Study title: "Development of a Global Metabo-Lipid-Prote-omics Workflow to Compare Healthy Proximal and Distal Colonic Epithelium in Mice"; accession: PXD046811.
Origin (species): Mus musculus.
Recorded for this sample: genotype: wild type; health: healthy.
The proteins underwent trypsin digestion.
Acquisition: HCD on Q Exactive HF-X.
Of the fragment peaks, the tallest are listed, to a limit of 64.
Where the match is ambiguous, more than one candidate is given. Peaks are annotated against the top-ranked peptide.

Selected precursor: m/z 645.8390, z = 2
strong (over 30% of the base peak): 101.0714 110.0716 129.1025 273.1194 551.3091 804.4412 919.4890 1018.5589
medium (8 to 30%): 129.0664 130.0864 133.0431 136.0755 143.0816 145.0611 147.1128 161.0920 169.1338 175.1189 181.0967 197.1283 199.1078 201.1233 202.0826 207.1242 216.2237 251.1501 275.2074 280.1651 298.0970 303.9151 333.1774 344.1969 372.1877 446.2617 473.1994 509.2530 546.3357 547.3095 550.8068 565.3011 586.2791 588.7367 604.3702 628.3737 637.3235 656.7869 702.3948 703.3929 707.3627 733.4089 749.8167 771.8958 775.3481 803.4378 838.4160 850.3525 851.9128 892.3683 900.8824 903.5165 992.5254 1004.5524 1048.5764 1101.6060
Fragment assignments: 919.4890 y7, 273.1194 b3, 101.0714 immonium Q, 129.1025 y1-H2O, 1018.5589 y8, 733.4089 y6, 372.1877 b4, 147.1128 y1, 565.3011 y9-NH3++, 637.3235 prec-NH3++, 145.0611 b2, 130.0864 y1-NH3, 275.2074 y2, 604.3702 y5
Leading candidate: SGQVWEESLKK (secure, 99%)
Calculated monoisotopic mass: 1289.6616 Da
Mass error: +1.5 ppm
Backbone bonds with an ion: 7 of 10
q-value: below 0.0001
Protein: Lactoperoxidase (Lpo, Q5SW46)
Residues: 87-97
Protein's organism: Mus musculus
Neutral mass: 1289.663 Da